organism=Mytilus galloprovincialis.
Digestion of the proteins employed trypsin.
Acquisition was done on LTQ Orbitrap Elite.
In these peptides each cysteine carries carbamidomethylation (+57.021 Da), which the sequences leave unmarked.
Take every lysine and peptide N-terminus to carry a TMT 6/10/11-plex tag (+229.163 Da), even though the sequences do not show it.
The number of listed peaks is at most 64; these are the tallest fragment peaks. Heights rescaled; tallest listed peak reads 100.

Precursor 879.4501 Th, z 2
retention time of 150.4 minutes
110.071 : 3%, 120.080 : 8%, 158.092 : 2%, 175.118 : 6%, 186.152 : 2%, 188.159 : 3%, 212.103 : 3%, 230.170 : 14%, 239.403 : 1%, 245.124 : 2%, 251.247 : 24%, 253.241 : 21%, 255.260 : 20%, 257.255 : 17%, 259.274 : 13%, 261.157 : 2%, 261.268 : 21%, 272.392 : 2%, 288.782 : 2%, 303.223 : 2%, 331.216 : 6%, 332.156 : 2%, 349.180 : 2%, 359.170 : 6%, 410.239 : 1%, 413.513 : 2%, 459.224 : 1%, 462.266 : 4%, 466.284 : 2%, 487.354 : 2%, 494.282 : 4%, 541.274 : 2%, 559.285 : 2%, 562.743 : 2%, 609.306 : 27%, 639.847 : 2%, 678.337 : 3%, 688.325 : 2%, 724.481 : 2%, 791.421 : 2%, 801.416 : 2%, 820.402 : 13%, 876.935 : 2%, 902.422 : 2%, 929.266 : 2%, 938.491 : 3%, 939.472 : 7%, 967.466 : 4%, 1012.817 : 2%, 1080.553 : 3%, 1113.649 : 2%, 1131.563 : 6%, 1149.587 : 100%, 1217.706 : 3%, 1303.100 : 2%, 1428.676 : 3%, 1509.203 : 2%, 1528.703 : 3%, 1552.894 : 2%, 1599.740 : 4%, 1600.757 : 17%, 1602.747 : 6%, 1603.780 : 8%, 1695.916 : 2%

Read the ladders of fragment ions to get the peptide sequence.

The precursor at m/z 879.4501, charge 2+, has a neutral mass of 1756.886 Da.

Reading the y ions from the C-terminus, with water plus a proton (19.018) as the start:
y1 175.118: +156.100 = R
y3 349.180: +174.062 = tentatively S + S
y4 462.266: +113.086 = L/I
y6 678.337: +216.071 = possibly D + T, or E + S (order not shown)
y7 791.421: +113.084 = L/I
y8 938.491: +147.070 = F
y10 1149.587: +211.096 = possibly N + P (order not shown)
From the end of the y ladder to the whole peptide (MH+): 608.31 = an open gap

b series, read from the N-terminus, starting from a proton (1.007):
b1 331.216: +330.209 = T with the terminal +229.16
b2 494.282: +163.066 = Y
b3 609.306: +115.024 = D
b5 820.402: +211.096 = possibly N + P (order not shown)
b6 967.466: +147.064 = F
b7 1080.553: +113.087 = L/I

Combined: TYD[211.096 Da]FL[216.071 Da]L[174.062 Da]R. These steps give only the mass of each gap. L = Leu or Ile.

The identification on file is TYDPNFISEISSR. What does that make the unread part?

Gap 211.096 -> PN (211.096)
Gap 216.071 -> SE (216.075)
Gap 174.062 -> SS (174.064)
Its calculated mass is 1756.883 Da, and the precursor gives 1756.886.

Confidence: 99%
Ions assigned: y1 at 175.118; y3 at 349.180; y4 at 462.266; y6 at 678.337; y7 at 791.421; y8 at 938.491; y10 at 1149.587; b1 at 331.216; b2 at 494.282; b3 at 609.306; b5 at 820.402; b6 at 967.466; b7 at 1080.553; y1-NH3 at 158.092; y2-NH3 at 245.124; y3-NH3 at 332.156; y10-H2O at 1131.563; a1 at 303.223; a2 at 466.284; a6 at 939.472; internal PN at 212.103; internal FI at 261.157; internal PNF at 359.170; internal PNFIS at 559.285; internal PNFISE at 688.325; immonium F at 120.080; tag ion at 230.170